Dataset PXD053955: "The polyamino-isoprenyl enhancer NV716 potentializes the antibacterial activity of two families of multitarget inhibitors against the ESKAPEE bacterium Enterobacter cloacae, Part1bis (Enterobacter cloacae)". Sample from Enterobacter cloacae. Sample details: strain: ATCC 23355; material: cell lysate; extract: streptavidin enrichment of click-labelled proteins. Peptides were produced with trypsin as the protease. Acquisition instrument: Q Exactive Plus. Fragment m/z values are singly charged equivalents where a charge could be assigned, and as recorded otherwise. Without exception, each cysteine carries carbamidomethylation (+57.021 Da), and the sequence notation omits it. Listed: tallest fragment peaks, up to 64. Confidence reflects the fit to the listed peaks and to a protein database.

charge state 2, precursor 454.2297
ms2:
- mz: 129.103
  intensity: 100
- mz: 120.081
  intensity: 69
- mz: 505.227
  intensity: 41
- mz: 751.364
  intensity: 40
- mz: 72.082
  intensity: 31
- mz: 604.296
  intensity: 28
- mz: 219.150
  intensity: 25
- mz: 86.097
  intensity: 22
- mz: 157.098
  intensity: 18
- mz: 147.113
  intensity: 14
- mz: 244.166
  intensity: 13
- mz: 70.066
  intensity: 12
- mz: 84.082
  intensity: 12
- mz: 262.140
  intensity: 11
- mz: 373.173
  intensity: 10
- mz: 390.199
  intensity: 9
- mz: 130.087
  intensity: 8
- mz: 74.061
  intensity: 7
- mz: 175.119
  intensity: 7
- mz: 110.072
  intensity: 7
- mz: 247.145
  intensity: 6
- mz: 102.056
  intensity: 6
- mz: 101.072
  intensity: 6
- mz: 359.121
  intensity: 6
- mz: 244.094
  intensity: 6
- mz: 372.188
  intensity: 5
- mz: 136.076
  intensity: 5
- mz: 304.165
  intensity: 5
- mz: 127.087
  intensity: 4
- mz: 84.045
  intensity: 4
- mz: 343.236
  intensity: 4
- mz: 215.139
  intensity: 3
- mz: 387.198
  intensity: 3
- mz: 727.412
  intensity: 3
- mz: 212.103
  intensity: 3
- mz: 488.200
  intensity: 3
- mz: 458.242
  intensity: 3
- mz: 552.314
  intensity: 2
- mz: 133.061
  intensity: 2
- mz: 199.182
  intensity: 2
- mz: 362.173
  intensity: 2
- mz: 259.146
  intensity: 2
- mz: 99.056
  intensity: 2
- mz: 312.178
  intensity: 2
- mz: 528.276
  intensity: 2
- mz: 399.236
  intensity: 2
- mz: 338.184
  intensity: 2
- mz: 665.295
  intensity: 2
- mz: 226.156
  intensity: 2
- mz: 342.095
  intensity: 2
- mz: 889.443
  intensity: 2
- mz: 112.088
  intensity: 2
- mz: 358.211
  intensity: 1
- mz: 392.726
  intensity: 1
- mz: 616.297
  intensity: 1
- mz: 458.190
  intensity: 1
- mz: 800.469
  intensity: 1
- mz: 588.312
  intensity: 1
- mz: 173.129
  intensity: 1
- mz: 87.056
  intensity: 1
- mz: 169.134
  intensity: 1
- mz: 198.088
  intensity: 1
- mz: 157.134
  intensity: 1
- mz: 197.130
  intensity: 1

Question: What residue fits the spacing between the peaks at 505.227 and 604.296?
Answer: Difference 99.069, in line with valine (V) (residue mass 99.068).

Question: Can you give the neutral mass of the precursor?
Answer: The value is 906.445 Da, the product of (m/z − 1.00728) and 2.

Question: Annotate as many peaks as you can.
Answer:
* 147.11 = y1 +K
* 262.14 = y2 +D
* 390.20 = y3 +Q
* 505.23 = y4 +D
* 604.30 = y5 +V
* 751.36 = y6 +F
* 157.10 = b2 +GV
* 304.17 = b3 +F
* 130.09 = y1-NH3
* 372.19 = y3-H2O
* 373.17 = y3-NH3
* 488.20 = y4-NH3
* 129.10 = a2
* 219.15 = int. VF-CO
* 244.09 = int. DQ
* 247.15 = int. VF
* 359.12 = int. DQD
* 362.17 = int. FVD
* 458.19 = int. VDQD
* 72.08 = Imm-V
* 84.05 = Imm-Q-NH3
* 84.08 = Imm-K-NH3
* 101.07 = Imm-Q
* 120.08 = Imm-F

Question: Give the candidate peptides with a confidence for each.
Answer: GVFVDQDK
Match probability: 99%